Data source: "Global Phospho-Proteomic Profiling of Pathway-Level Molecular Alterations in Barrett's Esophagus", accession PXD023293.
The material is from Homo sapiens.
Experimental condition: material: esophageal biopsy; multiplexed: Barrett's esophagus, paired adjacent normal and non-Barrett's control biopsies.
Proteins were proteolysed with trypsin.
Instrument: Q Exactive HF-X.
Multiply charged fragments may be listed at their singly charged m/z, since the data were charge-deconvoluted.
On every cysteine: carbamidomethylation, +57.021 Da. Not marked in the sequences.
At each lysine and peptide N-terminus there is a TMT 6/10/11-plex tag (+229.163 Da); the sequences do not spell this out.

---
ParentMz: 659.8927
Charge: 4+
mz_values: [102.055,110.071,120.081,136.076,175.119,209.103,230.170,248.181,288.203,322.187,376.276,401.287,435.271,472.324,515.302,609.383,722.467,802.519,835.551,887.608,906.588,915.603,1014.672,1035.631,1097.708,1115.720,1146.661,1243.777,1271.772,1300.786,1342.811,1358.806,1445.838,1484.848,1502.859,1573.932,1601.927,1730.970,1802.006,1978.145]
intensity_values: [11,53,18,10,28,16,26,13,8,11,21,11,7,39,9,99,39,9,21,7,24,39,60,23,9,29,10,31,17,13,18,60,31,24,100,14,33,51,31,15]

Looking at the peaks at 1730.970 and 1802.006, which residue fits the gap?
Delta = 71.036; match: alanine (A) (residue mass 71.037).

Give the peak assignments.
175.119: y(1)+
288.203: y(2)+
401.287: y(3)+
472.324: y(4)+
609.383: y(5)+
722.467: y(6)+
835.551: y(7)+
906.588: y(8)+
1035.631: y(9)+
802.519: b(3)+
915.603: b(4)+
1014.672: b(5)+
1115.720: b(6)+
1243.777: b(7)+
1358.806: b(8)+
1445.838: b(9)+
1502.859: b(10)+
1601.927: b(11)+
1730.970: b(12)+
1802.006: b(13)+
1097.708: b(6)-H2O+
1484.848: b(10)-H2O+
887.608: a(4)+
1573.932: a(11)+
209.103: int HA
322.187: int IHA
435.271: int ALIH
102.055: immonium E
110.071: immonium H
230.170: whole tag

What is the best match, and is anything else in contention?
NKTLVTQN(deam)SGVEALIHAILR - 95%

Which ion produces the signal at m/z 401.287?
m/z 401.287 is y(3)+: the last 3 residues (ILR), charge 1+.